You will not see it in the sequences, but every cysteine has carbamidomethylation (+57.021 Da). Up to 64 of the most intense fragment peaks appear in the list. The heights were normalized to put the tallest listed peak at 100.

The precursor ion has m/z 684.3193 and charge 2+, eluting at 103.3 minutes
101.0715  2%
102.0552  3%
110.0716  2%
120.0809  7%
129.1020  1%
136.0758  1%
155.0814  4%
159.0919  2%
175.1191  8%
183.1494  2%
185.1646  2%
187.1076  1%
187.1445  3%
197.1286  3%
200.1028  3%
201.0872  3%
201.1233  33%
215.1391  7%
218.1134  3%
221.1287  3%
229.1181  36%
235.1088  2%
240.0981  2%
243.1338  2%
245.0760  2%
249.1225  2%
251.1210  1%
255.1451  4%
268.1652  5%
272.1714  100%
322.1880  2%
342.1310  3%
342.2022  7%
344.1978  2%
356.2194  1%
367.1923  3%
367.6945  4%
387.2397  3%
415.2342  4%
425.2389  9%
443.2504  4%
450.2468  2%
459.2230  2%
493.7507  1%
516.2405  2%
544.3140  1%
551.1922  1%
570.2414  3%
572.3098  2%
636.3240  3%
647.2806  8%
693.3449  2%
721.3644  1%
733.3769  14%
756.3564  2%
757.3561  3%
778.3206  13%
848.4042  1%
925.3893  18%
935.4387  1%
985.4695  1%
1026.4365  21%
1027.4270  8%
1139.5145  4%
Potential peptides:
1. DLLTFMMEDPR [confident, 99%]
Elemental formula: C59H94N14O19S2
Calculated mass: 1366.6261 Da
Precursor mass error: -1.5 ppm
Cleavages seen: 8 of 10
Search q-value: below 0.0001
Measured neutral mass: 1366.624 Da
Order not fixed by the main ion series: D1-L2, E8-D9
Fragment ions:
| m/z | ion |
|---|---|
| 102.0552 | E immonium |
| 120.0809 | F immonium |
| 175.1191 | y1 |
| 187.1445 | int(LT-CO) |
| 197.1286 | int(LT-H2O) |
| 201.1233 | a2 |
| 215.1391 | int(LT) |
| 221.1287 | int(TF-CO) |
| 229.1181 | b2 |
| 245.0760 | int(ED) |
| 249.1225 | int(TF) |
| 255.1451 | y2-NH3 |
| 272.1714 | y2 |
| 342.1310 | int(EDP) |
| 342.2022 | b3 |
| 425.2389 | b4-H2O |
| 443.2504 | b4 |
| 516.2405 | y4 |
| 572.3098 | b5-H2O |
| 647.2806 | y5 |
| 721.3644 | b6 |
| 778.3206 | y6 |
| 925.3893 | y7 |
| 1026.4365 | y8 |
| 1139.5145 | y9 |

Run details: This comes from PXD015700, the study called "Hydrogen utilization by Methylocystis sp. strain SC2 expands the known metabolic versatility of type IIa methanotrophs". The material is from Methylocystis hydrogenophila. Conditions of this sample: strain: SC2; material: cells. Protein cleavage by trypsin. These spectra were measured on Q Exactive.